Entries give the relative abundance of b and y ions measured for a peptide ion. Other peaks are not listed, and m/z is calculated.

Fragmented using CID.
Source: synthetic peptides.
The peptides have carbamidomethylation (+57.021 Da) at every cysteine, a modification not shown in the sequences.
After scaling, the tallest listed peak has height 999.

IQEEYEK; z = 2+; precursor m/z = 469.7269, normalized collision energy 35
[
(147.113,30) y1
(242.150,233) b2
(276.155,51) y2
(349.156,10) y5++
(371.193,55) b3
(413.185,108) y6++
(439.219,105) y3
(500.235,37) b4
(568.261,100) y4
(663.298,34) b5
(697.304,999) y5
(792.341,55) b6
(825.362,193) y6
]

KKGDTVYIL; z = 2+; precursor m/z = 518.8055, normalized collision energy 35
[
(215.126,1) b4++
(245.186,102) y2
(257.197,12) b2
(314.219,2) b3
(315.184,1) b6++
(396.716,103) b7++
(408.249,31) y3
(429.246,29) b4
(453.258,999) b8++
(454.758,8) y8++
(507.318,4) y4
(530.293,14) b5
(608.365,8) y5
(629.362,190) b6
(723.392,1) y6
(780.414,3) y7
(792.425,305) b7
(905.509,145) b8
(908.509,19) y8
]

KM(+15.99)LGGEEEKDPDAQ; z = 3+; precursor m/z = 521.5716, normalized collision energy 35
[
(147.076,26) y1
(195.114,4) b3++
(218.114,127) y2
(252.136,1) b5++
(276.138,25) b2
(316.657,94) b6++
(333.140,6) y3
(337.161,8) y6++
(381.179,355) b7++
(389.222,76) b3
(401.682,24) y7++
(430.193,94) y4
(445.700,345) b8++
(446.243,207) b4
(466.204,60) y8++
(509.747,894) b9++
(530.725,4) y9++
(545.220,128) y5
(559.236,29) y10++
(567.261,565) b10++
(587.747,15) y11++
(615.787,68) b11++
(632.307,263) b6
(644.289,30) y12++
(673.301,999) b12++
(673.315,999) y6
(717.806,59) y13++
(761.350,136) b7
(802.358,91) y7
(890.392,66) b8
(931.400,11) y8
(1018.487,3) b9
(1117.464,1) y10
(1133.514,3) b10
(1287.570,1) y12
]

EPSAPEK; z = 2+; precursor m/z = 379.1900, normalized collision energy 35
[
(147.113,62) y1
(227.103,47) b2
(266.142,77) y5++
(276.155,31) y2
(314.135,2) b3
(373.208,999) y3
(385.172,3) b4
(444.245,127) y4
(482.225,5) b5
(531.277,216) y5
(611.267,9) b6
(628.330,6) y6
]

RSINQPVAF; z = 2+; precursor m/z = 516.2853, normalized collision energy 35
[
(166.086,173) y1
(236.137,2) b4++
(237.123,281) y2
(244.140,1) b2
(300.167,6) b5++
(336.192,5) y3
(348.693,34) b6++
(357.224,13) b3
(398.227,189) b7++
(433.746,999) b8++
(471.267,31) b4
(561.303,24) y5
(599.326,314) b5
(675.346,11) y6
(696.379,9) b6
(788.430,4) y7
(795.447,542) b7
(866.484,363) b8
]

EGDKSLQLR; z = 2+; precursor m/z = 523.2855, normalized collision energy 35
[
(175.119,86) y1
(187.071,3) b2
(215.600,2) b4++
(259.116,3) b5++
(265.176,5) y4++
(288.203,132) y2
(302.098,20) b3
(372.740,351) y6++
(416.262,183) y3
(430.193,170) b4
(430.253,170) y7++
(436.230,11) b8++
(458.764,928) y8++
(517.225,16) b5
(529.346,245) y4
(616.378,999) y5
(630.309,33) b6
(744.473,104) y6
(758.368,29) b7
(859.500,17) y7
(871.452,46) b8
(916.521,4) y8
]

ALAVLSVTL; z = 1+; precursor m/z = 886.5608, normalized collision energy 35
[
(256.166,11) b3
(332.218,4) y3
(355.234,106) b4
(419.250,10) y4
(468.318,244) b5
(532.334,126) y5
(555.350,275) b6
(631.403,107) y6
(654.419,999) b7
(702.440,50) y7
(755.466,795) b8
(815.524,6) y8
]

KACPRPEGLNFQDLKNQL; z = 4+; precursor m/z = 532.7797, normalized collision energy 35
[
(200.139,1) b2
(229.115,11) b4++
(237.464,1) b6+++
(260.160,3) y2
(299.485,14) b8+++
(307.166,6) b5++
(308.195,19) y5++
(337.180,6) b9+++
(360.170,5) b3
(365.708,25) y6++
(374.203,26) y3
(375.194,21) b10+++
(420.213,32) b7++
(424.217,225) b11+++
(448.724,16) b8++
(457.223,19) b4
(466.903,358) b12+++
(502.298,113) y4
(503.272,74) y8++
(505.245,207) b13+++
(505.266,207) b9++
(542.940,48) b14+++
(557.965,5) y14+++
(562.287,635) b10++
(585.638,57) b15+++
(590.316,3) y15+++
(615.382,80) y5
(623.653,75) b16+++
(635.822,288) b11++
(645.346,23) y11++
(666.339,999) b17+++
(667.339,575) y17+++
(699.851,95) b12++
(710.377,10) b6
(730.409,270) y6
(757.364,218) b13++
(758.394,69) y13++
(813.906,66) b14++
(836.444,6) y14++
(839.419,3) b7
(858.468,11) y7
(877.954,13) b15++
(896.441,2) b8
(934.975,13) b16++
(1005.536,1) y8
(1009.525,1) b9
]

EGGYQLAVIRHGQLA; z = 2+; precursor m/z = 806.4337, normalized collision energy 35
[
(244.093,3) b3
(331.198,6) y3
(388.219,20) y4
(407.156,28) b4
(447.269,12) y8++
(525.278,220) y5
(535.215,52) b5
(539.330,46) y10++
(544.298,7) b10++
(603.359,168) y11++
(612.828,60) b11++
(641.339,126) b12++
(648.299,96) b6
(681.379,709) y6
(684.891,75) y12++
(705.368,853) b13++
(713.402,109) y13++
(719.336,121) b7
(741.912,286) y14++
(761.910,999) b14++
(794.463,369) y7
(818.404,104) b8
(893.532,606) y8
(931.488,106) b9
(964.569,676) y9
(1077.653,346) y10
(1087.589,347) b10
(1205.711,101) y11
(1224.648,156) b11
(1281.670,54) b12
(1409.728,7) b13
(1425.796,22) y13
(1482.818,1) y14
]

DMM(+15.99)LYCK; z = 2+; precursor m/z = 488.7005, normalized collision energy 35
[
(147.113,48) y1
(247.075,156) b2
(307.143,233) y2
(365.667,158) y5++
(394.110,354) b3
(431.187,176) y6++
(470.207,528) y3
(507.194,193) b4
(583.291,630) y4
(670.258,160) b5
(730.326,999) y5
(830.288,256) b6
]